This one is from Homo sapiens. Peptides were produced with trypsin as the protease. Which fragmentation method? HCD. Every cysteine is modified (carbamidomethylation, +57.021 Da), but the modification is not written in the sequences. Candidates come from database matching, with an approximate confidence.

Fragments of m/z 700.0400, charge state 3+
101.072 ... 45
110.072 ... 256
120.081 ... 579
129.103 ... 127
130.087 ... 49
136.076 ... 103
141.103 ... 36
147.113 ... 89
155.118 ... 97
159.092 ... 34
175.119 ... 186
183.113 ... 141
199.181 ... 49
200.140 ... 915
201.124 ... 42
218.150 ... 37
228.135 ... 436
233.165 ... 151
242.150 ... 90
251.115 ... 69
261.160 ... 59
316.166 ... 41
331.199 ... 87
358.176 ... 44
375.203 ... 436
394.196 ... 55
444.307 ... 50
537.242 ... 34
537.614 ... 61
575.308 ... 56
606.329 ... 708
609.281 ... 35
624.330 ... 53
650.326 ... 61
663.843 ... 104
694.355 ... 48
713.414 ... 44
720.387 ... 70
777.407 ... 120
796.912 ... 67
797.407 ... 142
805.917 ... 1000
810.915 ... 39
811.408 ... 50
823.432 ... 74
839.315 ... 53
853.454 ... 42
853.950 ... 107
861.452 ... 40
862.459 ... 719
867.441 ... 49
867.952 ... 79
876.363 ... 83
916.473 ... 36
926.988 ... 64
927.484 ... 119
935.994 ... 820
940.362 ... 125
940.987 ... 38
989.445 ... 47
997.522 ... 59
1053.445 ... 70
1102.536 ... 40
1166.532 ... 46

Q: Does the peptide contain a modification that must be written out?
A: None.

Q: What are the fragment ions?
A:
- y1, 175.119
- y3, 444.307
- y10 2+, 606.329
- y11 2+, 663.843
- y12 2+, 720.387
- y13 2+, 777.407
- y14 2+, 805.917
- y15 2+, 862.459
- y15 3+, 575.308
- y16 2+, 935.994
- y16 3+, 624.330
- b2, 228.135
- b3, 375.203
- y14-H2O 2+, 796.912
- y14-NH3 2+, 797.407
- y15-H2O 2+, 853.454
- y15-NH3 2+, 853.950
- y16-H2O 2+, 926.988
- y16-NH3 2+, 927.484
- b3-NH3, 358.176
- a2, 200.140
- int. LF-CO, 233.165
- int. LF, 261.160
- imm. H, 110.072
- imm. F, 120.081

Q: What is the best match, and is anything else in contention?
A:
#1 NLFIGNLDHSVSEVELRR - near certain